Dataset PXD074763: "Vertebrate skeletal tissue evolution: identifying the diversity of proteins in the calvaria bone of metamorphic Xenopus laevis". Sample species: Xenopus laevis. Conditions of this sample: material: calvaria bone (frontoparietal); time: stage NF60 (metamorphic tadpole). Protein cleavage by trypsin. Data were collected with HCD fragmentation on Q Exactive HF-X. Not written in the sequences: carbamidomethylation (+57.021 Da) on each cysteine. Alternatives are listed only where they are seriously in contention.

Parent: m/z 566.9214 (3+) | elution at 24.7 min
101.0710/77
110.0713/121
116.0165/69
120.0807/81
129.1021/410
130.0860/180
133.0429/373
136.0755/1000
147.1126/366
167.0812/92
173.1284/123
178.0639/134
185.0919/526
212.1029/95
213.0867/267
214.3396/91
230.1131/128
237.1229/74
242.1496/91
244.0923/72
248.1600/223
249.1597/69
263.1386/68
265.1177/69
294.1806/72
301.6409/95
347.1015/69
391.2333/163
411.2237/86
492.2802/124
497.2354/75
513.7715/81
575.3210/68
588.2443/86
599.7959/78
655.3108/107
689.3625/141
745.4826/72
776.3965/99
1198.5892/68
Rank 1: IQDACYGDSGGPMVTK, 90%
Modified residues: only the fixed ones; Mass error: +2.0 ppm; Intensity explained: 52%; Bond coverage: 7 of 15
Interpreted peaks: y1+ at 147.1126 | y2+ at 248.1600 | y5+ at 575.3210 | y7+ at 689.3625 | y8+ at 776.3965 | b2+ at 242.1496 | b5+ at 588.2443 | y1-H2O+ at 129.1021 | y1-NH3+ at 130.0860 | internal GGP at 212.1029 | internal DAC at 347.1015 | immonium Q at 101.0710 | immonium C(cam) at 133.0429 | immonium Y at 136.0755